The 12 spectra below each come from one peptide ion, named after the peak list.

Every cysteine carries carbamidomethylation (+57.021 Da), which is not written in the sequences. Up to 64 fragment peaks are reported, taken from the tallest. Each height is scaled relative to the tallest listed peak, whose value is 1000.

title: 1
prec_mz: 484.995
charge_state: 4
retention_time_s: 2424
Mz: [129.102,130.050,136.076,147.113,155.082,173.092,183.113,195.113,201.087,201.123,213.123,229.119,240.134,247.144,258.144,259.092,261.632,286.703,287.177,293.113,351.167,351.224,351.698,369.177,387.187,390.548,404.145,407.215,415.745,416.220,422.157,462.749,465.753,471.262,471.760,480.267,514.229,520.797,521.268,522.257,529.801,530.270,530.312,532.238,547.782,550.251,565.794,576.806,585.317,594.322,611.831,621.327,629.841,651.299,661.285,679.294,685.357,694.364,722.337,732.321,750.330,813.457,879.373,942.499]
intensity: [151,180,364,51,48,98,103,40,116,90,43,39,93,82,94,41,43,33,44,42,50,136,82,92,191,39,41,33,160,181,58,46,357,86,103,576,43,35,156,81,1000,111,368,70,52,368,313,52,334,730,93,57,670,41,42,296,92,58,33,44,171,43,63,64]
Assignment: KEEYEAEVEEERLRK
Reliability: almost certain
Chemical formula: C82H133N23O31
Calculated mass: 1935.9538 Da
Intensity explained: 73%
Source protein: Mediator of RNA polymerase II transcription subunit 15 isoform X1 (LOC113502404, A0A7E5WGE0)
Organism: Trichoplusia ni
Fragment assignments: 147.113 (y1); 286.703 (y4(2+)); 351.224 (y5(2+)); 415.745 (y6(2+)); 480.267 (y7(2+)); 529.801 (y8(2+)); 594.322 (y9(2+)); 629.841 (y10(2+)); 694.364 (y11(2+)); 258.144 (b2); 387.187 (b3); 550.251 (b4); 679.294 (b5); 750.330 (b6); 879.373 (b7); 129.102 (y1-H2O); 813.457 (y6-NH3); 942.499 (y7-NH3); 471.262 (y7-H2O(2+)); 520.797 (y8-H2O(2+)); 585.317 (y9-H2O(2+)); 621.327 (y10-NH3(2+)); 685.357 (y11-H2O(2+)); 240.134 (b2-H2O); 369.177 (b3-H2O); 532.238 (b4-H2O); 661.285 (b5-H2O); 732.321 (b6-H2O); 522.257 (a4); 651.299 (a5); 722.337 (a6); 173.092 (int EA-CO); 201.087 (int EA); 201.123 (int EV-CO); 229.119 (int EV); 259.092 (int EE); 293.113 (int EY); 404.145 (int EEY-H2O); 422.157 (int EEY); 136.076 (immonium Y); 471.760 (y7-H2O(2+)+i)

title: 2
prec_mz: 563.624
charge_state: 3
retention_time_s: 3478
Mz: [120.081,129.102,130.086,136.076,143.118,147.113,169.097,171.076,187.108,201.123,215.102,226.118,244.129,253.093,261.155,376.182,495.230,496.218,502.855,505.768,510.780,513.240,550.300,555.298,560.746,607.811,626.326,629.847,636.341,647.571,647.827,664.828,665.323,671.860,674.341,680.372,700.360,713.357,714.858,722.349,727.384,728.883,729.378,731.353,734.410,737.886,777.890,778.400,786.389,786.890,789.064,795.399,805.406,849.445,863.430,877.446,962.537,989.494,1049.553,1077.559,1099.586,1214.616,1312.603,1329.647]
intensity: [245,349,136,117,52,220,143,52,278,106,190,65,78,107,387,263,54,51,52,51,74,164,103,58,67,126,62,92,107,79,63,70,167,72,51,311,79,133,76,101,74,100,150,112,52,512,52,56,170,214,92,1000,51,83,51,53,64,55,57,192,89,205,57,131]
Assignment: VDDTIRYLSLHDNK
Reliability: almost certain
Chemical formula: C73H117N21O25
Calculated mass: 1687.8529 Da
Intensity explained: 64%
Source protein: WD repeat-containing protein 82 (LOC113501566, A0A7E5WCY0)
Organism: Trichoplusia ni
Fragment assignments: 147.113 (y1); 261.155 (y2); 376.182 (y3); 513.240 (y4); 626.326 (y5); 713.357 (y6); 989.494 (y8); 629.847 (y10(2+)); 680.372 (y11(2+)); 737.886 (y12(2+)); 795.399 (y13(2+)); 215.102 (b2); 700.360 (b6); 863.430 (b7); 714.858 (b12(2+)); 129.102 (y1-H2O); 130.086 (y1-NH3); 244.129 (y2-NH3); 495.230 (y4-H2O); 496.218 (y4-NH3); 671.860 (y11-NH3(2+)); 728.883 (y12-H2O(2+)); 729.378 (y12-NH3(2+)); 786.389 (y13-H2O(2+)); 786.890 (y13-NH3(2+)); 187.108 (a2); 201.123 (int LS); 253.093 (int HD); 136.076 (immonium Y)

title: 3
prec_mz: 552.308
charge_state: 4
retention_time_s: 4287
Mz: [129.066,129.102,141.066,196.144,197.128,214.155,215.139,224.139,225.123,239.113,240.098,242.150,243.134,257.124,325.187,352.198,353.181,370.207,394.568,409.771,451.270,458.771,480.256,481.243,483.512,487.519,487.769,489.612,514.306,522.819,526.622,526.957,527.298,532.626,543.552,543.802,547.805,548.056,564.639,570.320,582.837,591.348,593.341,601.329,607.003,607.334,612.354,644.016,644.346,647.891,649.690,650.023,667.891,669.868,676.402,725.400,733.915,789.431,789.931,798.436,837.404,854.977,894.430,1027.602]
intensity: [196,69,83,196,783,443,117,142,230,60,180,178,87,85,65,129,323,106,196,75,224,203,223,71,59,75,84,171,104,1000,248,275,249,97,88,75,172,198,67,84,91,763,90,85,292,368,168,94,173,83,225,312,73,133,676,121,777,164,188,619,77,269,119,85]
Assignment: QLQQLEDGIHPEFLRRVK
Reliability: almost certain
Chemical formula: C98H160N30O28
Calculated mass: 2205.2018 Da
Intensity explained: 64%
Source protein: Sin3 histone deacetylase corepressor complex component SDS3 isoform X1 (LOC113508796, A0A7E5X3A2)
Organism: Trichoplusia ni
Fragment assignments: 409.771 (y6(2+)); 522.819 (y8(2+)); 591.348 (y9(2+)); 394.568 (y9(3+)); 647.891 (y10(2+)); 676.402 (y11(2+)); 451.270 (y11(3+)); 733.915 (y12(2+)); 489.612 (y12(3+)); 798.436 (y13(2+)); 532.626 (y13(3+)); 854.977 (y14(2+)); 570.320 (y14(3+)); 242.150 (b2); 370.207 (b3); 129.102 (y1-H2O); 1027.602 (y8-NH3); 514.306 (y8-NH3(2+)); 582.837 (y9-NH3(2+)); 667.891 (y11-NH3(2+)); 725.400 (y12-NH3(2+)); 789.431 (y13-H2O(2+)); 224.139 (b2-H2O); 225.123 (b2-NH3); 352.198 (b3-H2O); 353.181 (b3-NH3); 480.256 (b4-H2O); 481.243 (b4-NH3); 593.341 (b5-H2O); 837.404 (b7-H2O); 894.430 (b8-H2O); 214.155 (a2); 547.805 (parent-H2O(4+)); 548.056 (parent-NH3(4+)); 215.139 (int LE-CO); 243.134 (int LE); 257.124 (int QQ); 789.931 (y13-H2O(2+)+i)

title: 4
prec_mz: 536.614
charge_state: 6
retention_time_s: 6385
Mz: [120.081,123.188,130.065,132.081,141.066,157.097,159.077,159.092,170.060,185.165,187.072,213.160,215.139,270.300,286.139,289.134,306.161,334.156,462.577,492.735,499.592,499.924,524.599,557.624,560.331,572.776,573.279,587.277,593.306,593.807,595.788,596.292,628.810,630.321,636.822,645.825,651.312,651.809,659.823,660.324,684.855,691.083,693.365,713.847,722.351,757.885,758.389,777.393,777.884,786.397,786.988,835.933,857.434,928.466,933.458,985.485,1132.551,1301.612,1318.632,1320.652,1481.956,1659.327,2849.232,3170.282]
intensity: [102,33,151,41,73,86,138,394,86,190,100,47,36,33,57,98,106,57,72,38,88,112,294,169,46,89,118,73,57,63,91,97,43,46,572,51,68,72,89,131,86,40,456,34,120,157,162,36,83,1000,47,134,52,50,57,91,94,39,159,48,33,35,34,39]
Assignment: WFESNRIWAAGLIVGEISTRACHWRAK
Reliability: almost certain
Chemical formula: C146H220N44O37S
Calculated mass: 3213.6407 Da
Intensity explained: 76%
Source protein: Beta-galactosidase (LOC113504558, A0A7E5WQU6)
Organism: Trichoplusia ni
Fragment assignments: 560.331 (y4); 928.466 (y7); 593.306 (y9(2+)); 636.822 (y10(2+)); 693.365 (y11(2+)); 462.577 (y11(3+)); 757.885 (y12(2+)); 786.397 (y13(2+)); 524.599 (y13(3+)); 835.933 (y14(2+)); 557.624 (y14(3+)); 334.156 (b2); 933.458 (b7); 595.788 (b9(2+)); 1318.632 (b11); 659.823 (b11(2+)); 684.855 (y11-NH3(2+)); 777.393 (y13-H2O(2+)); 777.884 (y13-NH3(2+)); 587.277 (b9-NH3(2+)); 1301.612 (b11-NH3); 651.312 (b11-NH3(2+)); 306.161 (a2); 157.097 (int VG); 159.077 (int GE-CO); 185.165 (int IV-CO); 187.072 (int GE); 213.160 (int IV); 286.139 (int VGE); 120.081 (immonium F); 159.092 (immonium W); 593.807 (y9(2+)+i); 596.292 (b9(2+)+i); 651.809 (b11-NH3(2+)+i); 660.324 (b11(2+)+i); 758.389 (y12(2+)+i)

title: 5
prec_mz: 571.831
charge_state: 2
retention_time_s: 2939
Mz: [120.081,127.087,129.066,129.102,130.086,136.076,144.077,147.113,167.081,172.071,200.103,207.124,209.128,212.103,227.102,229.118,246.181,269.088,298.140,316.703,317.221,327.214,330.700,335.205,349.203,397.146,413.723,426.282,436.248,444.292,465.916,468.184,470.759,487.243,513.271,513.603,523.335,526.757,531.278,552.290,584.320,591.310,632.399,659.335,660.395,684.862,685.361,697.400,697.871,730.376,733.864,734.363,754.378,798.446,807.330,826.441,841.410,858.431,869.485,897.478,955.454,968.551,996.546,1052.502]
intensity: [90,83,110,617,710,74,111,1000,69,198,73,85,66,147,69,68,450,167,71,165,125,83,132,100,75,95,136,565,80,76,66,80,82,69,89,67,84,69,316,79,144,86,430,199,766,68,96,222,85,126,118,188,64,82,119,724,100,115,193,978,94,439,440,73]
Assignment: AERNILEAVK
Reliability: almost certain
Chemical formula: C49H87N15O16
Calculated mass: 1141.6455 Da
Intensity explained: 49%
Source protein: Ribosomal protein S6 kinase (LOC113504422, A0A7E5WP50)
Organism: Trichoplusia ni
Fragment assignments: 147.113 (y1); 246.181 (y2); 317.221 (y3); 584.320 (b5); 697.400 (b6); 349.203 (b6(2+)); 826.441 (b7); 413.723 (b7(2+)); 897.478 (b8); 996.546 (b9); 129.102 (y1-H2O); 130.086 (y1-NH3); 798.446 (a7); 869.485 (a8); 968.551 (a9)

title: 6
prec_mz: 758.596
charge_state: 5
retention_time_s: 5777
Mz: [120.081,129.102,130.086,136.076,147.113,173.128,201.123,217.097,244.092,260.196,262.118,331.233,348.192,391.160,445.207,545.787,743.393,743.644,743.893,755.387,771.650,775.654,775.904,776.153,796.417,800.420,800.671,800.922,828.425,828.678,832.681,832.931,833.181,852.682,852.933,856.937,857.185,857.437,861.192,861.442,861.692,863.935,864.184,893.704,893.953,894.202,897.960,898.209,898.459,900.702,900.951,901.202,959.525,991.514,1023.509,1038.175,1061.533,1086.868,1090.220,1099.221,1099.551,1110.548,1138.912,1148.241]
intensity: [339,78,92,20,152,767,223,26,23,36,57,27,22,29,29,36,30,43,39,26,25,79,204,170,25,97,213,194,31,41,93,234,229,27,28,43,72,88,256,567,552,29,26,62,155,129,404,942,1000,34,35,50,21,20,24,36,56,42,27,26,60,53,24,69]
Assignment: SLFNEVEAAFAARRQGPHVVINYEMQSRQEAIK
Reliability: highly likely
Chemical formula: C166H262N50O50S
Calculated mass: 3787.9217 Da
Intensity explained: 22%
Fragment assignments: 147.113 (y1); 260.196 (y2); 331.233 (y3); 959.525 (y8); 545.787 (y9(2+)); 201.123 (b2); 348.192 (b3); 1110.548 (b29(3+)); 129.102 (y1-H2O); 130.086 (y1-NH3); 445.207 (b4-NH3); 173.128 (a2); 391.160 (int FNE); 120.081 (immonium F); 136.076 (immonium Y)

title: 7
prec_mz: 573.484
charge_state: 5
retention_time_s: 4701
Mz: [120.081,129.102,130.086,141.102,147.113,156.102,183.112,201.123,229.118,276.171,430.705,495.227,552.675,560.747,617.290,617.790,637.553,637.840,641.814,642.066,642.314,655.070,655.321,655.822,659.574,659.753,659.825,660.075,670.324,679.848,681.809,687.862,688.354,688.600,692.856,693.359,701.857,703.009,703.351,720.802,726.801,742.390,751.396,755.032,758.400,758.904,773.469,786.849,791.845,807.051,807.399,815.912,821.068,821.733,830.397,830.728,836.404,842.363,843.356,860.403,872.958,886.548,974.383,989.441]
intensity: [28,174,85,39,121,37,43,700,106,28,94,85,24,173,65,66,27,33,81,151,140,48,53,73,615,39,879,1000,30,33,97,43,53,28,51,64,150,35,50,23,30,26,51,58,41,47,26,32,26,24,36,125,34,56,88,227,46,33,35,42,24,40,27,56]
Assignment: DLASRDVVSRAMTVEIMEGRGCGPEK
Reliability: highly likely
Chemical formula: C116H199N37O41S3
Calculated mass: 2862.3786 Da
Intensity explained: 35%
Fragment assignments: 147.113 (y1); 860.403 (y8); 430.705 (y8(2+)); 989.441 (y9); 495.227 (y9(2+)); 560.747 (y10(2+)); 617.290 (y11(2+)); 681.809 (y12(2+)); 703.009 (y19(3+)); 229.118 (b2); 701.857 (b13(2+)); 751.396 (b14(2+)); 815.912 (b15(2+)); 129.102 (y1-H2O); 130.086 (y1-NH3); 692.856 (b13-H2O(2+)); 742.390 (b14-H2O(2+)); 807.399 (b15-NH3(2+)); 201.123 (a2); 617.790 (y11(2+)+i); 693.359 (b13-H2O(2+)+i)

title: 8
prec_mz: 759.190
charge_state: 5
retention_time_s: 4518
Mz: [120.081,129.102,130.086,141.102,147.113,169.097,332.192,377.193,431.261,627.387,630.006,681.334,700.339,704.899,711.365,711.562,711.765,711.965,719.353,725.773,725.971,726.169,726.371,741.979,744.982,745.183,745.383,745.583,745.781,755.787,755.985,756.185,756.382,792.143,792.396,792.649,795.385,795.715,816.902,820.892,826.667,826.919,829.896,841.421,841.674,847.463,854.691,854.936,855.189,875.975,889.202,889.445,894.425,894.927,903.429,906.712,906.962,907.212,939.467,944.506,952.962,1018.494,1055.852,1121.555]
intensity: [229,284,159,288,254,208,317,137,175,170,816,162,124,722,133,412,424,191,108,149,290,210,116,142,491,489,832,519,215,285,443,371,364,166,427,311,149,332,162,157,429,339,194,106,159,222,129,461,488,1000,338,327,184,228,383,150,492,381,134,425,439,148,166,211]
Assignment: APAHLHRFYNNYSSFVHGGLDAPNRETLPVVGQK
Reliability: highly likely
Chemical formula: C171H255N51O48
Calculated mass: 3790.9081 Da
Intensity explained: 66%
Source protein: Ras GTPase-activating protein-binding protein 2 (LOC113493164, A0A7E5VES6)
Organism: Trichoplusia ni
Fragment assignments: 147.113 (y1); 332.192 (y3); 431.261 (y4); 627.387 (y6); 704.899 (y13(2+)); 847.463 (y16(2+)); 875.975 (y17(2+)); 944.506 (y18(2+)); 630.006 (y18(3+)); 711.365 (y31(5+)); 744.982 (y33(5+)); 169.097 (b2); 377.193 (b4); 829.896 (b14(2+)); 903.429 (b15(2+)); 952.962 (b16(2+)); 681.334 (b17(3+)); 700.339 (b18(3+)); 795.385 (b21(3+)); 1055.852 (b28(3+)); 129.102 (y1-H2O); 130.086 (y1-NH3); 820.892 (b14-H2O(2+)); 894.425 (b15-H2O(2+)); 141.102 (a2); 755.787 (parent-NH3(5+)); 120.081 (immonium F); 711.562 (y31(5+)+i); 711.765 (y31(5+)+2i); 711.965 (y31(5+)+3i); 745.183 (y33(5+)+i); 745.383 (y33(5+)+2i); 745.583 (y33(5+)+3i); 755.985 (parent-NH3(5+)+i); 756.185 (parent-NH3(5+)+2i); 756.382 (parent-NH3(5+)+3i); 795.715 (b21(3+)+i); 894.927 (b15-H2O(2+)+i)

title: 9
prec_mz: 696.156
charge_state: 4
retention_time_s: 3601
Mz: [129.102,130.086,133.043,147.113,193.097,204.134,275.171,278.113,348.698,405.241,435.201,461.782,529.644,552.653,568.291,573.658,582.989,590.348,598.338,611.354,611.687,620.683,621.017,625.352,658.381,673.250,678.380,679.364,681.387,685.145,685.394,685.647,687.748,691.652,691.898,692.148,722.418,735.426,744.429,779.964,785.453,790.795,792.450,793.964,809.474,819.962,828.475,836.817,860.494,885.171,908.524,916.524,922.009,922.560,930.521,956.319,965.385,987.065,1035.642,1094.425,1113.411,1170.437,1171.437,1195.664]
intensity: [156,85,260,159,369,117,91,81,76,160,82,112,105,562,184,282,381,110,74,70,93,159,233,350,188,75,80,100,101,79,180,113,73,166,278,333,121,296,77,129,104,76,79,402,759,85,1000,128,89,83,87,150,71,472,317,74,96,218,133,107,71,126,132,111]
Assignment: HIRRTRPTLTPGTVCILLAGRHAGK
Reliability: almost certain
Chemical formula: C120H209N43O31S
Calculated mass: 2780.5820 Da
Intensity explained: 59%
Source protein: Large ribosomal subunit protein eL6 (LOC113503104, A0A7E5WJ27)
Organism: Trichoplusia ni
Fragment assignments: 147.113 (y1); 204.134 (y2); 275.171 (y3); 625.352 (y6); 348.698 (y7(2+)); 809.474 (y8); 405.241 (y8(2+)); 922.560 (y9); 461.782 (y9(2+)); 1035.642 (y10); 1195.664 (y11); 598.338 (y11(2+)); 792.450 (y22(3+)); 744.429 (b13(2+)); 793.964 (b14(2+)); 529.644 (b14(3+)); 582.989 (b15(3+)); 930.521 (b16(2+)); 620.683 (b16(3+)); 987.065 (b17(2+)); 658.381 (b17(3+)); 790.795 (b21(3+)); 129.102 (y1-H2O); 130.086 (y1-NH3); 679.364 (y7-NH3); 685.394 (b12-NH3(2+)); 735.426 (b13-H2O(2+)); 785.453 (b14-NH3(2+)); 922.009 (b16-NH3(2+)); 691.652 (parent-H2O(4+)); 691.898 (parent-NH3(4+)); 133.043 (immonium C(cam)); 621.017 (b16(3+)+i); 692.148 (parent-NH3(4+)+i)

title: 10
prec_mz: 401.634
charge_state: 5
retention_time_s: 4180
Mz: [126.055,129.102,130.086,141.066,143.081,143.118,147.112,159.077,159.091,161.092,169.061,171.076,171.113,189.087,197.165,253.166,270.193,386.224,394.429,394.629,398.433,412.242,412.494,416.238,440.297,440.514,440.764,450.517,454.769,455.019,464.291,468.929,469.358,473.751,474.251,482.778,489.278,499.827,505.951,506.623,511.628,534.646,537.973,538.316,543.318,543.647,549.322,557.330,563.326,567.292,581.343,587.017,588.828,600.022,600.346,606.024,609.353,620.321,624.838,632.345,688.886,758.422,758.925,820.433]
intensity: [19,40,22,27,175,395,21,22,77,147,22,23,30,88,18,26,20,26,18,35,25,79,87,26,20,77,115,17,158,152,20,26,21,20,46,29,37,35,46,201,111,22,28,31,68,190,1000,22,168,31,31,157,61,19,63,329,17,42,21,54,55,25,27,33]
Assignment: STGIIRLSSIRTVMERGK
Reliability: almost certain
Chemical formula: C84H154N28O26S
Calculated mass: 2003.1310 Da
Intensity explained: 55%
Source protein: Tight junction protein ZO-1-like isoform X1 (LOC113499368, A0A7E5W4N3)
Organism: Trichoplusia ni
Fragment assignments: 147.112 (y1); 489.278 (y4); 620.321 (y5); 820.433 (y7); 588.828 (y10(2+)); 632.345 (y11(2+)); 688.886 (y12(2+)); 511.628 (y13(3+)); 549.322 (y14(3+)); 587.017 (y15(3+)); 606.024 (y16(3+)); 189.087 (b2); 129.102 (y1-H2O); 130.086 (y1-NH3); 758.422 (y13-NH3(2+)); 171.076 (b2-H2O); 161.092 (a2); 141.066 (int TG-H2O); 143.118 (int GI-CO); 159.077 (int TG); 171.113 (int GI); 270.193 (int IR); 440.297 (int GIIR); 758.925 (y13-NH3(2+)+i)

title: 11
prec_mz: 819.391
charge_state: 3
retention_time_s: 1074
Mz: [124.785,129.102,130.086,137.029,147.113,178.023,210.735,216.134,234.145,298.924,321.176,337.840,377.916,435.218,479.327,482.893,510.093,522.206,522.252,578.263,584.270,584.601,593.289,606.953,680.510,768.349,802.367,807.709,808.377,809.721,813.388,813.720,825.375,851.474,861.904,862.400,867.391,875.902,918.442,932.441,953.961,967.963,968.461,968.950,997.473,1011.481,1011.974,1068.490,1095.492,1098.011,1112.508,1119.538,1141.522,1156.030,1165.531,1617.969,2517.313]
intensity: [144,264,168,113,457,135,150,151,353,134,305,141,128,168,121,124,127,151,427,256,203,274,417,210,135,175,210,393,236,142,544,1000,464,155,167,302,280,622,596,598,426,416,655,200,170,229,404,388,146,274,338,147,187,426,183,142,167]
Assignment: MQSRRSQSANSASSGNTIASNSSK
Reliability: highly likely
Chemical formula: C93H162N36O40S
Calculated mass: 2455.1470 Da
Intensity explained: 52%
Source protein: AT-rich interactive domain-containing protein 4A isoform X2 (LOC113504862, A0A7E5WQX1)
Organism: Trichoplusia ni
Fragment assignments: 147.113 (y1); 234.145 (y2); 321.176 (y3); 435.218 (y4); 522.252 (y5); 593.289 (y6); 768.349 (b15(2+)); 825.375 (b16(2+)); 875.902 (b17(2+)); 932.441 (b18(2+)); 967.963 (b19(2+)); 1011.481 (b20(2+)); 1068.490 (b21(2+)); 129.102 (y1-H2O); 130.086 (y1-NH3); 216.134 (y2-H2O); 968.461 (y20-H2O(2+)); 968.950 (y20-NH3(2+)); 867.391 (b17-NH3(2+)); 813.388 (parent-H2O(3+)); 813.720 (parent-NH3(3+))

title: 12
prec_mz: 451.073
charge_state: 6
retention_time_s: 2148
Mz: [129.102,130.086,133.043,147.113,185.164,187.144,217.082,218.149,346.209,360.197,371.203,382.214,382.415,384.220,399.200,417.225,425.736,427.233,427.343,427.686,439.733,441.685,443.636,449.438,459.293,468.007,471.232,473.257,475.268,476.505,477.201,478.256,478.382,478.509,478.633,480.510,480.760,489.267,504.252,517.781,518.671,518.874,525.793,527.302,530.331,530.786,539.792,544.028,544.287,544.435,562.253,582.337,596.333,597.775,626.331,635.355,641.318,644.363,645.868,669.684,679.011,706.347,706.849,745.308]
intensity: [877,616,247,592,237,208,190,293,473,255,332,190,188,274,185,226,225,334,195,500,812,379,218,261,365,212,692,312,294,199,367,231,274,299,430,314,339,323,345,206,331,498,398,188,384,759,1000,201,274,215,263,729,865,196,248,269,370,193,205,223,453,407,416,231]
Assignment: IEREGRHVTLVCAGRGNEHALGAAK
Reliability: almost certain
Chemical formula: C112H189N41O35S
Calculated mass: 2700.3990 Da
Intensity explained: 48%
Source protein: Pyruvate dehydrogenase E1 component subunit beta (LOC113496524, A0A7E5VTA1)
Organism: Trichoplusia ni
Fragment assignments: 147.113 (y1); 218.149 (y2); 346.209 (y4); 459.293 (y5); 530.331 (y6); 626.331 (y13(2+)); 706.347 (y14(2+)); 471.232 (y14(3+)); 504.252 (y15(3+)); 371.203 (b6(2+)); 439.733 (b7(2+)); 489.267 (b8(2+)); 539.792 (b9(2+)); 360.197 (b9(3+)); 596.333 (b10(2+)); 645.868 (b11(2+)); 679.011 (b18(3+)); 129.102 (y1-H2O); 130.086 (y1-NH3); 530.786 (b9-H2O(2+)); 133.043 (immonium C(cam)); 706.849 (y14(2+)+i)

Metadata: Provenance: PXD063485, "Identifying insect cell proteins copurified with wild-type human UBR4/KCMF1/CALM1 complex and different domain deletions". Material from Trichoplusia ni was analysed. Sample details: strain: High Five cells; material: purified recombinant human UBR4/KCMF1/CALM1 complex with copurified insect proteins; extract: HisTrap affinity and size-exclusion purification. The sample was digested using trypsin. Run on Orbitrap Exploris 480, fragmented with HCD.